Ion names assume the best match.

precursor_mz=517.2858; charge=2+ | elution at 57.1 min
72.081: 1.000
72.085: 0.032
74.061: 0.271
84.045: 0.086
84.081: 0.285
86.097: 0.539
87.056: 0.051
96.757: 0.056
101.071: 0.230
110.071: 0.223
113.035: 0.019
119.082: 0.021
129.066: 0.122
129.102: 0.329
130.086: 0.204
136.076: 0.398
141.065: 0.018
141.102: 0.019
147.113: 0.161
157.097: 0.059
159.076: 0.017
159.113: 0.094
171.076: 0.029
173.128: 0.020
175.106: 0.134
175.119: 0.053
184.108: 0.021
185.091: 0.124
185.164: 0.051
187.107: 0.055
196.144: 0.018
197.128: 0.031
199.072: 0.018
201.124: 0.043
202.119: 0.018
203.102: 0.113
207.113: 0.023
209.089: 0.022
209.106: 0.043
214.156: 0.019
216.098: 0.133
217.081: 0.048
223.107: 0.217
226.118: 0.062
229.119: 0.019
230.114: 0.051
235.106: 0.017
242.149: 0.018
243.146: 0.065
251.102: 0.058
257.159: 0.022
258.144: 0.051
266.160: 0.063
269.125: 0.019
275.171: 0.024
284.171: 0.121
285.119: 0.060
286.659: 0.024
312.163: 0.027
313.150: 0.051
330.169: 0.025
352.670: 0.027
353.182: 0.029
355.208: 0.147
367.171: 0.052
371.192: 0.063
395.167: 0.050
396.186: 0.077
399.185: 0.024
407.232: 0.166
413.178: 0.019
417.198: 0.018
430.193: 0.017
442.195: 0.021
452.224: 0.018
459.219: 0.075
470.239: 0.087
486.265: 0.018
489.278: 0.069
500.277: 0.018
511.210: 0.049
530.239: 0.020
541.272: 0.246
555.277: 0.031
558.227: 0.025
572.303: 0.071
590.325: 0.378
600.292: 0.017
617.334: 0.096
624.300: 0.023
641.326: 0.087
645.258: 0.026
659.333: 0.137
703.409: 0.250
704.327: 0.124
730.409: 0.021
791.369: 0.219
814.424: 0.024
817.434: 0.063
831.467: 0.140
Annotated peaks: imm. V 72.08, imm. L/I 86.10, y5 590.33, a1 74.06, y6 703.41, imm. Q 101.07, y7-H2O^2 407.23, y7 831.47, a2 175.11, b2-H2O 185.09, b2 203.10, imm. Q-NH3 84.05, y4 489.28, y1 175.12, b3-H2O 313.15, imm. N 87.06, y5-H2O^2 286.66, y2-NH3 257.16
Best match: TTQITTNVR, probability 0.99
Modified residues: none
Calculated mass: 1032.5564 Da
Mass error: +0.7 ppm
Intensity explained: 40%
Bonds covered: 5 of 8
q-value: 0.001
Precursor neutral mass: 1032.557 Da
Likely co-fragmented peptide: NKTDISVSYADAHK [z=3] - y1 147.11, b2 243.15, y2 284.17, y3 355.21, b4 459.22, y4 470.24, y5 541.27, b5 572.30, b6 659.33, y7 791.37

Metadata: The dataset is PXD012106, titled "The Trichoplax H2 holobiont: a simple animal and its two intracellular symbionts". Organism(s): Trichoplax sp. H2. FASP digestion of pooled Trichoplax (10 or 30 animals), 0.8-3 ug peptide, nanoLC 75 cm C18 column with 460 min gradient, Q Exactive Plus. Sample details: material: whole animals. The digestion used trypsin. Dissociation method: HCD.